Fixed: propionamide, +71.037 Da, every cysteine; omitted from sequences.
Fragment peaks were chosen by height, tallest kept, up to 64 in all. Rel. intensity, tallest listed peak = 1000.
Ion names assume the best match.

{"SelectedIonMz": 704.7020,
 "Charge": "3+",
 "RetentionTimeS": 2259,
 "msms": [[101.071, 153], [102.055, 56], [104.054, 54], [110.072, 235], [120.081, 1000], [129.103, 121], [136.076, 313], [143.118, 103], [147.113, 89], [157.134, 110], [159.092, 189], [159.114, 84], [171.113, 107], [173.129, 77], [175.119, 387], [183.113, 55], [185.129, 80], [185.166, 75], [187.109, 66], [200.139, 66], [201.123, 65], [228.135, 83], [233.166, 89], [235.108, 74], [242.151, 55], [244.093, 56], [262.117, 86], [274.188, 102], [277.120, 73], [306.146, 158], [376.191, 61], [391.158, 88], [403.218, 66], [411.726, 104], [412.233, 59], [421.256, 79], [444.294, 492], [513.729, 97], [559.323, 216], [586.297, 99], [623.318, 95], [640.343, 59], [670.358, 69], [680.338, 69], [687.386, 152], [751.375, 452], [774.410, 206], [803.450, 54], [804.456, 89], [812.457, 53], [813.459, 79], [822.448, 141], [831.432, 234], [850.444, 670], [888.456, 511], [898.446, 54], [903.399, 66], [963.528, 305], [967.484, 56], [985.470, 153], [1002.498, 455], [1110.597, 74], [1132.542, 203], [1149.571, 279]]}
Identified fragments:
101.071 immonium Q
110.072 immonium H
120.081 immonium F
143.118 a2
171.113 b2
175.119 y1
200.139 internal QV-CO
228.135 internal QV
244.093 internal DQ
262.117 internal FN
274.188 y2
376.191 b7++
421.256 b4
444.294 y4
559.323 y5
623.318 b6
670.358 y6-NH3
687.386 y6
751.375 b7
774.410 y7
822.448 a8
831.432 y8
850.444 b8
888.456 y9
963.528 b9
985.470 y10-NH3
1002.498 y10
1110.597 b10
1132.542 y11-NH3
1149.571 y11
Leading candidate: GLLHSDQVLFNGGSQDGLVR (99%)
Monoisotopic mass: 2111.0760 Da; Error: +3.9 ppm; Share of listed intensity explained: 71%; Bond coverage: 15 of 19; Protein match: Peroxidase (PER52_2, A0ABU6ZAU4); Location: 260-279; Precursor neutral mass: 2111.084 Da; Residues whose order the peaks leave open: G1-L2, L3-H4, S5-D6, G17-L18

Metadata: Enzyme: trypsin. Run on Q Exactive.